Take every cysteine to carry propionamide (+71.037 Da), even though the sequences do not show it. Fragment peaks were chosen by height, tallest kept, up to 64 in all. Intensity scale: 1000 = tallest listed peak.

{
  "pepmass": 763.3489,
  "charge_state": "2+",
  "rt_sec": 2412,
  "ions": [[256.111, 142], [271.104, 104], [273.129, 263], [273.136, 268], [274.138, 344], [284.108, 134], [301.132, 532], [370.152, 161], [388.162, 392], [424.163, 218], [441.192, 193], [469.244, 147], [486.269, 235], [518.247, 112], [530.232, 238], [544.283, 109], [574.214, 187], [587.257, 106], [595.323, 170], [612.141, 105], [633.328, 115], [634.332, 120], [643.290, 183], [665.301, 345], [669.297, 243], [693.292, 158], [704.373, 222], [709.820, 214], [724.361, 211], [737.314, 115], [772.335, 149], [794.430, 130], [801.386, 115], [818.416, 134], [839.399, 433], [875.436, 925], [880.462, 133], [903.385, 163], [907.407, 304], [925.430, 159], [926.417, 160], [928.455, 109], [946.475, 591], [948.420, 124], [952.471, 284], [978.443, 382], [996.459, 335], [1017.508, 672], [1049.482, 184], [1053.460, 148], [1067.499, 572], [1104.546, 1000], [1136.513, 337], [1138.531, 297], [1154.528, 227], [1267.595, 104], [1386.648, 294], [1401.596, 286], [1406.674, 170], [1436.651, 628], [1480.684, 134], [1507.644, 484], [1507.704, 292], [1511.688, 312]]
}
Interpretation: NGSEADIDEGLYSR
Confidence: almost certain, 99%
Mods: none
Chemical formula: C62H96N18O27
Backbone bonds with an ion: 7 of 13
From protein: Ubiquitin-like modifier-activating enzyme 1 (UBA1, P22314)
Position in protein: 44-57
Observed mass: 1524.683 Da
Fragment ions:
595.323  y5
724.361  y6
839.399  y7
952.471  y8
1067.499  y9
1138.531  y10
1267.595  y11
574.214  b6
1049.482  y9-H2O
669.297  b7-H2O

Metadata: In terms of species, the sample is from Homo sapiens. Proteolytic enzyme: trypsin. These spectra were measured on timsTOF Pro.